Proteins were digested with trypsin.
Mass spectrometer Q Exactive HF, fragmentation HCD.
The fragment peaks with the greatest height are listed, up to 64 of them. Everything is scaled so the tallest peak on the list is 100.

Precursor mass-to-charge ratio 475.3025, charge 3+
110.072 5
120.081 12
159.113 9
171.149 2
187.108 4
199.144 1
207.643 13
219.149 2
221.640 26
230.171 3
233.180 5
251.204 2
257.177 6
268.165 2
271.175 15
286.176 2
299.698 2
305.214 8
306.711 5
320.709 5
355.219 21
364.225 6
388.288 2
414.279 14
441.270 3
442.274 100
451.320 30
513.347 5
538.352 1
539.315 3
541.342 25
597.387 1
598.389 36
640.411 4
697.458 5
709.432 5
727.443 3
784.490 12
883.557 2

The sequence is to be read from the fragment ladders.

Precursor: m/z 475.3025; charge: 3+; neutral mass: 1422.886 Da.

Here is the y series, read from the C-terminus and starting from water plus a proton (19.018):
y1 451.320: +432.302 = K(+304.21)
y2 598.389: +147.069 = F
y3 697.458: +99.069 = V
y4 784.490: +87.032 = S
y5 883.557: +99.067 = V
Beyond the last y ion, up to the whole peptide (MH+): 540.34 = a gap that fits H + V, after taking off the terminal +304.21 (order open)

b ladder from the N-terminus, baseline proton = 1.007:
b1 442.274: +441.267 = H with the terminal +304.21
b2 541.342: +99.068 = V
b3 640.411: +99.069 = V
b4 727.443: +87.032 = S
End of the b ladder to MH+ - H2O: 678.44 = an unresolved gap

The matched peptide is [TMTpro]-HVVSVFK[TMTpro], calculated mass 1422.884 Da.

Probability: 99%
Fragment matches:
m/z 110.072: imm(H)
m/z 120.081: imm(F)
m/z 159.113: internal VS-CO
m/z 171.149: internal VV-CO
m/z 187.108: internal VS
m/z 199.144: internal VV
m/z 221.640: b1(2+)
m/z 268.165: internal VVS-H2O
m/z 271.175: b2(2+)
m/z 286.176: internal VVS
m/z 299.698: y2(2+)
m/z 305.214: cleaved tag
m/z 320.709: b3(2+)
m/z 355.219: b4-H2O(2+)
m/z 364.225: b4(2+)
m/z 414.279: a1
m/z 442.274: b1
m/z 451.320: y1
m/z 513.347: a2
m/z 541.342: b2
m/z 598.389: y2
m/z 640.411: b3
m/z 697.458: y3
m/z 709.432: b4-H2O
m/z 727.443: b4
m/z 784.490: y4
m/z 883.557: y5